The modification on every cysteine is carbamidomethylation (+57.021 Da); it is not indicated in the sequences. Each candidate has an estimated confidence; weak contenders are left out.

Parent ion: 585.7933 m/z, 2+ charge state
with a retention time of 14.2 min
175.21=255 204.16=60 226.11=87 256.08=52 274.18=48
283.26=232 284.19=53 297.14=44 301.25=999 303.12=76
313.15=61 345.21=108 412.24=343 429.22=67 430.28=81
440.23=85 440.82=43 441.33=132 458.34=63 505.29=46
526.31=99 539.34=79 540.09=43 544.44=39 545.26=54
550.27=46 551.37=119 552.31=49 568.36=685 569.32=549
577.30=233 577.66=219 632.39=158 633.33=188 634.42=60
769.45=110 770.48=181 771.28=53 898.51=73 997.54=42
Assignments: [(175.21, "y1+"), (345.21, "y3+"), (458.34, "y4+"), (545.26, "y5+"), (632.39, "y6+"), (769.45, "y7+"), (539.34, "b5+"), (441.33, "y4-NH3+"), (256.08, "b3-H2O+")]
Proposed peptide: SGEQHSSLAVR (confidence 99%)
Modifications: none | Elemental formula: C47H79N17O18 | Precursor error: -5.8 ppm | Intensity explained: 17% | Bonds covered: 6 of 10 | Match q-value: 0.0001 | Protein match: Calmodulin (AB1Y20_006987, A0AB34IZV6) | Residues the ladder does not order: S1-Q4, A9-V10

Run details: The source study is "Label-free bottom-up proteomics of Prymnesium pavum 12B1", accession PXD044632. Species of origin: Prymnesium parvum. Sample details: strain: 12B1; material: lyophilized cell pellet; extract: tryptic peptides (urea/SDS lysate). The proteins were cleaved with trypsin. Instrument and fragmentation method: Orbitrap Fusion, CID. Expect fragment mass errors of up to 0.5 m/z.